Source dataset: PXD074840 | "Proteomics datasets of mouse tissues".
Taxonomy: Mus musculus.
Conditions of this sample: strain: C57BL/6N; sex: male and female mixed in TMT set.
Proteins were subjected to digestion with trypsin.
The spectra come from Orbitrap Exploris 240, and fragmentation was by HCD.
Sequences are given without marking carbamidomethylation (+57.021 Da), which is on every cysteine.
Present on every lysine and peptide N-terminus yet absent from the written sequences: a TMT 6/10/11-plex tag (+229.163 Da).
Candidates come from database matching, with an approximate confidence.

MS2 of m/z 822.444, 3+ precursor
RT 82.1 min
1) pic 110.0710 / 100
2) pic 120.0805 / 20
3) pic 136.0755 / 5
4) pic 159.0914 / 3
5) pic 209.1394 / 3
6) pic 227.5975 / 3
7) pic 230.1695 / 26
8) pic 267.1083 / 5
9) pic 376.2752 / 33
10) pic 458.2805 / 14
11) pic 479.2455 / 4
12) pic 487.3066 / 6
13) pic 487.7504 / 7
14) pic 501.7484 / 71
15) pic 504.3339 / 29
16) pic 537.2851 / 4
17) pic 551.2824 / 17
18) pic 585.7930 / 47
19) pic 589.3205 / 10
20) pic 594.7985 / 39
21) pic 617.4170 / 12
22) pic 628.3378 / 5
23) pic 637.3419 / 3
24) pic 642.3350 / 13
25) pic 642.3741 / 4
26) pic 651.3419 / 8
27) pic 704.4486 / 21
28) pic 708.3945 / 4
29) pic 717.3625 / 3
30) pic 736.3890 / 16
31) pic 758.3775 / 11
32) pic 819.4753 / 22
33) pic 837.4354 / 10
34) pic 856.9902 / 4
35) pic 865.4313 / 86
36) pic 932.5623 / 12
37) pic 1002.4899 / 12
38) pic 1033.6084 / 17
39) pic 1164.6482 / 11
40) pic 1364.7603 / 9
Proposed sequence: LDMFEHVSLMTLDSLQK - secure, 99%
Elemental formula: C104[13C]8H183N23[15N]2O32S2 | Matched intensity: 93% | Protein: Leukotriene-B4 omega-hydroxylase 3 (Cyp4f14, Q9EP75) | Location: 189-205 | Precursor neutral mass: 2464.310 Da
Peak annotations:
1) pic 110.0710 / 100 "immonium H"
2) pic 120.0805 / 20 "immonium F"
3) pic 136.0755 / 5 "unknown"
4) pic 159.0914 / 3 "unknown"
5) pic 209.1394 / 3 "unknown"
6) pic 227.5975 / 3 "unknown"
7) pic 230.1695 / 26 "tag ion"
8) pic 267.1083 / 5 "EH internal"
9) pic 376.2752 / 33 "y1"
10) pic 458.2805 / 14 "b2"
11) pic 479.2455 / 4 "unknown"
12) pic 487.3066 / 6 "y2-NH3"
13) pic 487.7504 / 7 "unknown"
14) pic 501.7484 / 71 "b6++"
15) pic 504.3339 / 29 "y2"
16) pic 537.2851 / 4 "unknown"
17) pic 551.2824 / 17 "b7++"
18) pic 585.7930 / 47 "b8-H2O++"
19) pic 589.3205 / 10 "b3"
20) pic 594.7985 / 39 "b8++"
21) pic 617.4170 / 12 "y3"
22) pic 628.3378 / 5 "unknown"
23) pic 637.3419 / 3 "unknown"
24) pic 642.3350 / 13 "b9-H2O++"
25) pic 642.3741 / 4 "unknown"
26) pic 651.3419 / 8 "b9++"
27) pic 704.4486 / 21 "y4"
28) pic 708.3945 / 4 "a4"
29) pic 717.3625 / 3 "unknown"
30) pic 736.3890 / 16 "b4"
31) pic 758.3775 / 11 "b11-H2O++"
32) pic 819.4753 / 22 "y5"
33) pic 837.4354 / 10 "a5"
34) pic 856.9902 / 4 "unknown"
35) pic 865.4313 / 86 "b5"
36) pic 932.5623 / 12 "y6"
37) pic 1002.4899 / 12 "b6"
38) pic 1033.6084 / 17 "y7"
39) pic 1164.6482 / 11 "y8"
40) pic 1364.7603 / 9 "y10"